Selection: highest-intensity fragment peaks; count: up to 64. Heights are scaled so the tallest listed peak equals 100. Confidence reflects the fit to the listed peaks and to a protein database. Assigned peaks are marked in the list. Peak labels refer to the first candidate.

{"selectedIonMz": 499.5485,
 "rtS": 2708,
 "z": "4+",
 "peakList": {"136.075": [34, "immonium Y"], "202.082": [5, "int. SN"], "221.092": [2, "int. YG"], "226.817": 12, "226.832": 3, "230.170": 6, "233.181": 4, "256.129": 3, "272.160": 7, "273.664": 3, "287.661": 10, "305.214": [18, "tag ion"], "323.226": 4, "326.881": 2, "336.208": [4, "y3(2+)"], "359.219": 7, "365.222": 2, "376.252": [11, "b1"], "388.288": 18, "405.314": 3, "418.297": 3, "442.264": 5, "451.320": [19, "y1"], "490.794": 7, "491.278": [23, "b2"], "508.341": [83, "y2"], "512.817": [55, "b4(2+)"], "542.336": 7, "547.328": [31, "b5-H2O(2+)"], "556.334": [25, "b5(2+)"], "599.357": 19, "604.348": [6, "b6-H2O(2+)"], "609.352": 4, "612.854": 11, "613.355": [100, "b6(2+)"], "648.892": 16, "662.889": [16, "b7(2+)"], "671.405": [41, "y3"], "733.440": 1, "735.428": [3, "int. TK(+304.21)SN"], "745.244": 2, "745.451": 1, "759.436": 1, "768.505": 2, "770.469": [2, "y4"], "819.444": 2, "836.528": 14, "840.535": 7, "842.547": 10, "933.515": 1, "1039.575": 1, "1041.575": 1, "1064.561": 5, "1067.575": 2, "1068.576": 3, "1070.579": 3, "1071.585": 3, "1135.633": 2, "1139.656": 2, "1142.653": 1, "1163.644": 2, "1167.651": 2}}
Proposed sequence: (+304.21)-ADTK(+304.21)SNVYGK(+304.21)
ID confidence: 99%
Next best: -
Modifications: a TMTpro tag on the N-terminus, a TMTpro tag on K4 and a TMTpro tag on K10
Molecular formula: C70[13C]21H150N16[15N]6O26
Monoisotopic mass: 1994.1618 Da
Error: +1.5 ppm
Cleavages seen: 8 of 9
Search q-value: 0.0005
Measured neutral mass: 1994.165 Da
Order not shown by the fragments: T3-K4

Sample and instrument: Proteins were digested with trypsin. Spectra from Orbitrap Fusion Lumos.